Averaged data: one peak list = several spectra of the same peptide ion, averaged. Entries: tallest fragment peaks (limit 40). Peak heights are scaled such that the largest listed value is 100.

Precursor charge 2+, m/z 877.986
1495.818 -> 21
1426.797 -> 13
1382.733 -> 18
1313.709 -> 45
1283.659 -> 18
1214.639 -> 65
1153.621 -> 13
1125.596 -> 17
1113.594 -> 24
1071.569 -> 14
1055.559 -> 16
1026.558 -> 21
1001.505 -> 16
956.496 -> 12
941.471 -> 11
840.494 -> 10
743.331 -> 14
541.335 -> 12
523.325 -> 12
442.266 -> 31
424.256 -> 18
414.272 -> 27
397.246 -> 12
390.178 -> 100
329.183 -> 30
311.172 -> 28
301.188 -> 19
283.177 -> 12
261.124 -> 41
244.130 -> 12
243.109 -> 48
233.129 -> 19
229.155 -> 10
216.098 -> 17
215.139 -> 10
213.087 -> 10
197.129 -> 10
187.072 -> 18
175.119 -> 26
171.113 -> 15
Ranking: {"AGSLLVTSADRPDVLVAA": 0.99}
Calculated monoisotopic mass: 1753.9574 Da
Matched intensity: 53%
Cleavages seen: 10 of 17
Source protein: Phosphate acetyltransferase (pta, P0A9M8)
Residues: 273-290
Fragment annotation:
1495.818 -> 21 <b15>
1426.797 -> 13 <y14>
1382.733 -> 18 <b14>
1313.709 -> 45 <y13>
1283.659 -> 18 <b13>
1214.639 -> 65 <y12>
1153.621 -> 13 <n/a>
1125.596 -> 17 <n/a>
1113.594 -> 24 <y11>
1071.569 -> 14 <n/a>
1055.559 -> 16 <n/a>
1026.558 -> 21 <y10>
1001.505 -> 16 <n/a>
956.496 -> 12 <n/a>
941.471 -> 11 <n/a>
840.494 -> 10 <y8>
743.331 -> 14 <n/a>
541.335 -> 12 <b6>
523.325 -> 12 <b6-H2O>
442.266 -> 31 <b5>
424.256 -> 18 <b5-H2O>
414.272 -> 27 <a5>
397.246 -> 12 <n/a>
390.178 -> 100 <n/a>
329.183 -> 30 <b4>
311.172 -> 28 <b4-H2O>
301.188 -> 19 <a4>
283.177 -> 12 <n/a>
261.124 -> 41 <n/a>
244.130 -> 12 <n/a>
243.109 -> 48 <n/a>
233.129 -> 19 <n/a>
229.155 -> 10 <n/a>
216.098 -> 17 <b3>
215.139 -> 10 <n/a>
213.087 -> 10 <int(PD)>
197.129 -> 10 <n/a>
187.072 -> 18 <int(AD)>
175.119 -> 26 <n/a>
171.113 -> 15 <int(VA)>

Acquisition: Source species: Escherichia coli. Fragmentation = HCD.